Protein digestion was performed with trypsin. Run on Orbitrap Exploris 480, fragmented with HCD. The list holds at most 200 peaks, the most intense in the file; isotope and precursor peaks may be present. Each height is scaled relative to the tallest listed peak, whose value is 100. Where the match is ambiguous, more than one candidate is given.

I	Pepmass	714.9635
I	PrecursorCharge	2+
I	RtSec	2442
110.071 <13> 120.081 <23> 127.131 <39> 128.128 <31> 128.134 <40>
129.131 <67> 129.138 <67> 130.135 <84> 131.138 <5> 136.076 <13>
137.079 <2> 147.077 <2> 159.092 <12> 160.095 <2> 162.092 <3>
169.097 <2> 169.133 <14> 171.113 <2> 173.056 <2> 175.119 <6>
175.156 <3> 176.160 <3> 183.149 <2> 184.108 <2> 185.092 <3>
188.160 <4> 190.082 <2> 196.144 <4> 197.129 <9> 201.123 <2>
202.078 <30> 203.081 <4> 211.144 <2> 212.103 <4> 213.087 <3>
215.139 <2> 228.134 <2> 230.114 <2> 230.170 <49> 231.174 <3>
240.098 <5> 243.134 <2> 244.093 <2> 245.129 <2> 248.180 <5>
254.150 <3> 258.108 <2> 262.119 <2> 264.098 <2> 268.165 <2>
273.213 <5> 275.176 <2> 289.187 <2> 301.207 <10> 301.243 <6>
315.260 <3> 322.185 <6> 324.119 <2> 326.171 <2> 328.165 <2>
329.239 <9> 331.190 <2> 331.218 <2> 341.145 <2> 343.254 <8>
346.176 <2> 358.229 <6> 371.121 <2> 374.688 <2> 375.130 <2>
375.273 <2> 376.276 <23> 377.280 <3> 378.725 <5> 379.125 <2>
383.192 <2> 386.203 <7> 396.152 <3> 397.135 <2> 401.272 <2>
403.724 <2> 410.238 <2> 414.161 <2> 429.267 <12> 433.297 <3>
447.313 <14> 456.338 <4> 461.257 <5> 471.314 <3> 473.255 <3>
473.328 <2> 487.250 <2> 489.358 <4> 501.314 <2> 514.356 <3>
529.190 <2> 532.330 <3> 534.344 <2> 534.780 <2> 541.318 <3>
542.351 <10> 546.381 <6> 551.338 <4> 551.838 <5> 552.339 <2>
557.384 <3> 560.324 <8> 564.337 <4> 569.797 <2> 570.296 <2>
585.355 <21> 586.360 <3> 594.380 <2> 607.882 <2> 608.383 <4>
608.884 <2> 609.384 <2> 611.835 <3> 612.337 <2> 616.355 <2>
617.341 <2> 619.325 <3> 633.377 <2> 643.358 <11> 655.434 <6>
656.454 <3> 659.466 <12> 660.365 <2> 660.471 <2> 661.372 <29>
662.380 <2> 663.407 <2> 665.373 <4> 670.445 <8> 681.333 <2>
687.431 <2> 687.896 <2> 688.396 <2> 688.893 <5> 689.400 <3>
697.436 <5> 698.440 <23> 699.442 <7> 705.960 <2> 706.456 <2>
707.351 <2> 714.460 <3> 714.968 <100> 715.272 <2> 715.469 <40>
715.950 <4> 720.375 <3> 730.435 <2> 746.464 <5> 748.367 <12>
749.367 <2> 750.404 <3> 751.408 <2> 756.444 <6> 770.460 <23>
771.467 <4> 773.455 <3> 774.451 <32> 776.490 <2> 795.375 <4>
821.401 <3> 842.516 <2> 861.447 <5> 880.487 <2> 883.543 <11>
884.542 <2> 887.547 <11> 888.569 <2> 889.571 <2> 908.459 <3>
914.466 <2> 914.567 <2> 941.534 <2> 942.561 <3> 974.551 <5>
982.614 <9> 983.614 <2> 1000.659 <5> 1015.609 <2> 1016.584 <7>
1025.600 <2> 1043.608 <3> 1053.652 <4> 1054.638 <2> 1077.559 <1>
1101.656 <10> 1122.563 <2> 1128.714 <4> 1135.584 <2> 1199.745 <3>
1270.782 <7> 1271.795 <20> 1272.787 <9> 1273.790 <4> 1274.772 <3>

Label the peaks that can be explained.
376.276 y(1) +K(+229.16)
447.313 y(2) +A
546.381 y(3) +V
659.466 y(4) +L
1000.659 y(7) +LLD
1128.714 y(8) +Q
301.207 b(1) +(+229.16)-A
429.267 b(2) +Q
542.351 b(3) +L
655.434 b(4) +L
770.460 b(5) +D
883.543 b(6) +L
982.614 b(7) +V
1053.652 b(8) +A
273.213 a(1)
401.272 a(2)
514.356 a(3)
705.960 p-H2O^2+
714.968 p^2+
230.170 cleaved tag
127.131 reporter
128.128 reporter
128.134 reporter
129.131 reporter
129.138 reporter
130.135 reporter
131.138 reporter
231.174 cleaved tag iso1
377.280 y(1) iso1
660.471 y(4) iso1
706.456 p-H2O^2+ iso1
715.469 p^2+ iso1
771.467 b(5) iso1
884.542 b(6) iso1
983.614 b(7) iso1

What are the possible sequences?
(+229.16)-AQLLDLVAK(+229.16)
Confidence in the match: 0.99

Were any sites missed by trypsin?
None present.